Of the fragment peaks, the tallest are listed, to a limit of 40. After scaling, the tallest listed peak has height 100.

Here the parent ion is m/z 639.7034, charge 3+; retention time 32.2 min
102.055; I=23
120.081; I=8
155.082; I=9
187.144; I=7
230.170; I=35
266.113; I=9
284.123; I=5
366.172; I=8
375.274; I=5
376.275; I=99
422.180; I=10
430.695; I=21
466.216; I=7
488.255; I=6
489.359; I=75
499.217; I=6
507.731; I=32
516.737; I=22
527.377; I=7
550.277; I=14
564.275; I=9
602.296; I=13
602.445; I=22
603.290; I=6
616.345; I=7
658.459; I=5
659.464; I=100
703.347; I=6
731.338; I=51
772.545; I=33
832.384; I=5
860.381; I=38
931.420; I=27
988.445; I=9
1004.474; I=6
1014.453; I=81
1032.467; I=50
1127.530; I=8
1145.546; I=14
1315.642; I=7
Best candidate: (tmt)-EENEEATILGILK(tmt) - 99%
PTMs: a TMT 6/10/11-plex tag on the N-terminus and a TMT 6/10/11-plex tag on K13
Elemental formula: C79[13C]8H147N17[15N]2O28
Calculated monoisotopic mass: 1916.0872 Da
Bond coverage: 11 of 12
Stretches of unproven order: E1-E2
Marked peaks: 376.275 y1 +K(tmt), 489.359 y2 +L, 602.445 y3 +I, 659.464 y4 +G, 772.545 y5 +L, 488.255 b2 +(tmt)-EE, 602.296 b3 +N, 731.338 b4 +E, 860.381 b5 +E, 931.420 b6 +A, 1032.467 b7 +T, 1145.546 b8 +I, 1315.642 b10 +LG, 1014.453 b7-H2O, 1127.530 b8-H2O, 703.347 a4, 832.384 a5, 1004.474 a7, 102.055 E immonium, 230.170 cleaved tag

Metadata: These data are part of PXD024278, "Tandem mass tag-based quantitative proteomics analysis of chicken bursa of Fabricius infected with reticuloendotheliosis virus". The sample was prepared from Gallus gallus. Recorded for this sample: strain: specific-pathogen-free chicken; material: bursa of Fabricius; fraction: 5. Proteolytic enzyme: trypsin. The mass spectrometer used was Q Exactive Plus, with HCD as the fragmentation method.